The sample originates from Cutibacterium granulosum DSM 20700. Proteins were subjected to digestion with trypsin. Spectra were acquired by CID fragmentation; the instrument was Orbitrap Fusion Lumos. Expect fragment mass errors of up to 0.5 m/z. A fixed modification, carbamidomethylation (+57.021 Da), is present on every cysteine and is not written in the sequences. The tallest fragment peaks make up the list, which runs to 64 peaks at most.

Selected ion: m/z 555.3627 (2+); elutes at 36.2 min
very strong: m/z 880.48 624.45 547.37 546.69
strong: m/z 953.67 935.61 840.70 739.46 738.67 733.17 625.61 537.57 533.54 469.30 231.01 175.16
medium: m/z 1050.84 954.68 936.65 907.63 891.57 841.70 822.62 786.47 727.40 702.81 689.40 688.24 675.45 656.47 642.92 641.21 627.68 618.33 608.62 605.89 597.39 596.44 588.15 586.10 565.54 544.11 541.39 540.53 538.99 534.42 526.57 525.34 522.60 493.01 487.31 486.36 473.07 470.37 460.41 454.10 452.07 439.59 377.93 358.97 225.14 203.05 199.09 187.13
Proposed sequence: RLLAAVPTIR
ID confidence: 0.99
Chemical formula: C50H92N16O12; Matched intensity: 40%; Measured neutral mass: 1108.711 Da; Order not fixed by the main ion series: P7-T8
Fragment ions: 175.16 y1; 486.36 y4; 656.47 y6; 727.40 y7; 840.70 y8; 953.67 y9; 525.34 b5; 624.45 b6; 822.62 b8; 935.61 b9; 469.30 y4-NH3; 596.44 a6; 907.63 a9; 546.69 p-H2O^2; 470.37 y4-NH3+i; 625.61 b6+i; 841.70 y8+i; 954.68 y9+i